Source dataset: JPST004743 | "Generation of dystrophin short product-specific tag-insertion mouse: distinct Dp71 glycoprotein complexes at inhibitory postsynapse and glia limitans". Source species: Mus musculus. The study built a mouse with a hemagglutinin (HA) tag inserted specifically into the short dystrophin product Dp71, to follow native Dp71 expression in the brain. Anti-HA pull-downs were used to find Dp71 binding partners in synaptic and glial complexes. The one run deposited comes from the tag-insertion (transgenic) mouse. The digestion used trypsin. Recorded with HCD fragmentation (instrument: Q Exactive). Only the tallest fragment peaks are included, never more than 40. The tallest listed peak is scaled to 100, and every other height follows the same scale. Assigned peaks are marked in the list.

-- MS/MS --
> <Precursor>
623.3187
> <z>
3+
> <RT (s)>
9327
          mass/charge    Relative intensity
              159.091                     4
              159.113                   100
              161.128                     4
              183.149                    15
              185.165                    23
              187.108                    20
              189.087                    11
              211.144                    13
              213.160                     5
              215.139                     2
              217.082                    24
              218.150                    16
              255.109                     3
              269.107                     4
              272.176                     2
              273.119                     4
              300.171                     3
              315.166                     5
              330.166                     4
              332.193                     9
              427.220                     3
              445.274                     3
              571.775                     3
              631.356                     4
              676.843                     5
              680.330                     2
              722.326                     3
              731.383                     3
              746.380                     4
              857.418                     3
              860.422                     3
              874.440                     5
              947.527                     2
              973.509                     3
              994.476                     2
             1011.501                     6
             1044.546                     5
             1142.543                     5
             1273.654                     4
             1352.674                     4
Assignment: unassigned
Observed mass: 1866.934 Da